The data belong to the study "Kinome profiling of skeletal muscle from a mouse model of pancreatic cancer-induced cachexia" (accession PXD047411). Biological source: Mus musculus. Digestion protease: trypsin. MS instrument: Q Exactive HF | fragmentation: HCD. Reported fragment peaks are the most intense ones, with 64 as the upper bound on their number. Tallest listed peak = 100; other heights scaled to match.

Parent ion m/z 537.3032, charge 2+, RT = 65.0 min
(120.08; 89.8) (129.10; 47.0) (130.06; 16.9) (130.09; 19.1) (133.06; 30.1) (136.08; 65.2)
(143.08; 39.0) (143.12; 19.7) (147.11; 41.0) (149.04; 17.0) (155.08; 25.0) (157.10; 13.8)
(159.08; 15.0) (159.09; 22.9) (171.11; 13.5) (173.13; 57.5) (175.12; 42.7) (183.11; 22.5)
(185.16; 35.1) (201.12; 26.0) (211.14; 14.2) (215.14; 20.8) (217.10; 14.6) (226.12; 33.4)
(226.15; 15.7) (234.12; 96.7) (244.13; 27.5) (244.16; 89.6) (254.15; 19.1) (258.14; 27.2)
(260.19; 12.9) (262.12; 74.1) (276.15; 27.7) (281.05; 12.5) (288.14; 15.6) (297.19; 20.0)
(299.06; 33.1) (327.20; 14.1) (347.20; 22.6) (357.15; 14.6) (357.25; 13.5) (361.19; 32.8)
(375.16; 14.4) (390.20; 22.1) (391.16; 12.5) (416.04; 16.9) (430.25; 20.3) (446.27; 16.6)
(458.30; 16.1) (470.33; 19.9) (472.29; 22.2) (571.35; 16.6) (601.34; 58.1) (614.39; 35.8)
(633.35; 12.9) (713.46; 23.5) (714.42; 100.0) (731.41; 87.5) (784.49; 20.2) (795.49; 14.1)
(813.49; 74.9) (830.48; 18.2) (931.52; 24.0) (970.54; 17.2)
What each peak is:
- y1 +K, 147.11
- y2 +P, 244.16
- y3 +L, 357.25
- y4 +T, 458.30
- y6 +SW, 731.41
- y8 +TV, 931.52
- b2 +AA, 143.08
- b3 +T, 244.13
- y1-H2O, 129.10
- y1-NH3, 130.09
- y2-H2O, 226.15
- b3-H2O, 226.12
- int(SWT-H2O), 357.15
- int(SWT), 375.16
- imm. W, 159.09
Best hit: AATVSWTLPK, probability 99%
Modified residues: none
Elemental formula: C50H80N12O14
Matched intensity: 26%
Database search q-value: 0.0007
Source protein: Titin (Ttn, A2ASS6)
Residues: 19508-19517
Termini: one end was not made by the enzyme
Order taken from the database: S5-W6